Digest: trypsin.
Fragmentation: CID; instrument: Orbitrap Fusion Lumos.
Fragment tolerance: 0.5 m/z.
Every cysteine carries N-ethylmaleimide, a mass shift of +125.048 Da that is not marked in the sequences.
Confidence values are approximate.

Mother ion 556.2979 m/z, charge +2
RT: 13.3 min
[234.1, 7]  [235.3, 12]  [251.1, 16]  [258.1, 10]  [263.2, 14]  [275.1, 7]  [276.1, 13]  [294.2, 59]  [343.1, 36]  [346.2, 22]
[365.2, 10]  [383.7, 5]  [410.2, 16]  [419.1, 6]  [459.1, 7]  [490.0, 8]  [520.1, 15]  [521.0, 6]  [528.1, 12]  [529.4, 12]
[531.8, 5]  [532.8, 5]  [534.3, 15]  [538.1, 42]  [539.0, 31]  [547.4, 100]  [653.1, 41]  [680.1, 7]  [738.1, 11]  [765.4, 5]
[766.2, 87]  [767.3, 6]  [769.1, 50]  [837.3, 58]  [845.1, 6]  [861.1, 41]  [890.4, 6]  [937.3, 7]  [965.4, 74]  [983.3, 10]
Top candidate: RADFYIAQK [0.99]
Formula: C51H78N14O14
Calculated mass: 1110.5822 Da
Bonds covered: 6 of 8
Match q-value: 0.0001
Measured neutral mass: 1110.581 Da
Explained peaks: 547.4 prec-H2O++, 766.2 b_6, 965.4 b_8, 837.3 b_7, 769.1 y_6, 653.1 b_5, 343.1 b_3, 346.2 y_3, 258.1 y_2-NH3, 490.0 b_4, 459.1 y_4, 275.1 y_2, 767.3 b_6 13C, 419.1 b_7++, 383.7 b_6++